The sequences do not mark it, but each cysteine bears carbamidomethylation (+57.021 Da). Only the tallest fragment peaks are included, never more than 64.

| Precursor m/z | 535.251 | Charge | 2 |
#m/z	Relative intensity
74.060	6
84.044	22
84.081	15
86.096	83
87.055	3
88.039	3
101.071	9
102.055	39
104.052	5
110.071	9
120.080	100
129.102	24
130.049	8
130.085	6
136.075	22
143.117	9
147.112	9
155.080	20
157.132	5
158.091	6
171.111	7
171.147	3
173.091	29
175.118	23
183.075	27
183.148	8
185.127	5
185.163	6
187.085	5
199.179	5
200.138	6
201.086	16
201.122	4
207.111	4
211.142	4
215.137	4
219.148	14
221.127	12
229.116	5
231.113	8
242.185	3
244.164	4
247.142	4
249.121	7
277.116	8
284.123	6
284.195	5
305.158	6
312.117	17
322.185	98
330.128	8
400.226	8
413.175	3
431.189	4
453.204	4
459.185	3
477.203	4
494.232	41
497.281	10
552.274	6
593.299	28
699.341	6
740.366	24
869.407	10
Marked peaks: 175.118 (y1), 322.185 (y2), 494.232 (y4), 593.299 (y5), 740.366 (y6), 869.407 (y7), 201.086 (b2), 330.128 (b3), 158.091 (y1-17), 305.158 (y2-17), 183.075 (b2-18), 312.117 (b3-18), 459.185 (b4-18), 102.055 (a1), 173.091 (a2), 219.148 (internal-FV-28), 247.142 (internal-FV), 249.121 (internal-EF-28), 277.116 (internal-EF), 84.044 (imm. E-18), 88.039 (imm. D), 120.080 (imm. F)
Interpretation: EAEFVGDFR, probability 99%
Theoretical neutral mass: 1068.4876 Da
Share of listed intensity explained: 58%
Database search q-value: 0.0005
Termini: one end was not made by the enzyme
Order taken from the database: E1-A2, G6-D7

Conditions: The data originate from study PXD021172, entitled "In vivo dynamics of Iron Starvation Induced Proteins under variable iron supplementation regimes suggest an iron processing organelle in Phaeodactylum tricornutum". Source species: Phaeodactylum tricornutum. Experimental condition: material: cells. The proteins had been digested by trypsin. Instrument = Q Exactive Plus.